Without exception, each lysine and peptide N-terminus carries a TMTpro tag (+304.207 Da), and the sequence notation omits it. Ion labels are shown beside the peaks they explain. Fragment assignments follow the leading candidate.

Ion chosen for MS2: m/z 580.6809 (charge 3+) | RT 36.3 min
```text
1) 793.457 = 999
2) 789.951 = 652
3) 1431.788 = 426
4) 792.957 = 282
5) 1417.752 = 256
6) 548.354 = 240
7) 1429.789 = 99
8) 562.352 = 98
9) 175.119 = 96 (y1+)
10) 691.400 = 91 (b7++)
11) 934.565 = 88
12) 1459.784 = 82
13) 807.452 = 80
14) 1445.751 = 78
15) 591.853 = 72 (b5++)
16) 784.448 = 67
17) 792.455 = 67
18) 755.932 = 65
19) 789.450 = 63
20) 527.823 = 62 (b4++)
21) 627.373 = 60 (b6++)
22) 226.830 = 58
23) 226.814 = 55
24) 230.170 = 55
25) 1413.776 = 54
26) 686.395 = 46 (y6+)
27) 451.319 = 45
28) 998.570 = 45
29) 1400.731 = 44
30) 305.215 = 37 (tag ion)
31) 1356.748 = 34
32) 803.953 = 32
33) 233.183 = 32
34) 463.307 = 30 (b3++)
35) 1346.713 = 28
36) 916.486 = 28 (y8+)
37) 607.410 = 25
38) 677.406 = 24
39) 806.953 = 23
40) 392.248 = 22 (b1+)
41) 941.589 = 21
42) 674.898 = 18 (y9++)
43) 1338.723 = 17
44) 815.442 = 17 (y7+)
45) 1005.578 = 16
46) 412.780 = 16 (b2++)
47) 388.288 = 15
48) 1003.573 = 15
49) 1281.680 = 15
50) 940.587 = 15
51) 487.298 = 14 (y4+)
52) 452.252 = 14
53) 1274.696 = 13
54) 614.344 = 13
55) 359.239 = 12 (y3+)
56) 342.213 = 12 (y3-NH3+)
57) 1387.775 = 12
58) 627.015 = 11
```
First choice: SKTEQAQLAR
Conf.: fairly high
Other candidates: none
Mods: only the fixed ones | Calculated monoisotopic mass: 1739.0187 Da | Explained intensity: 13% | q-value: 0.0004 | Neutral mass: 1739.021 Da

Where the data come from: Digestion enzyme: trypsin. Which instrument? Orbitrap Fusion Lumos.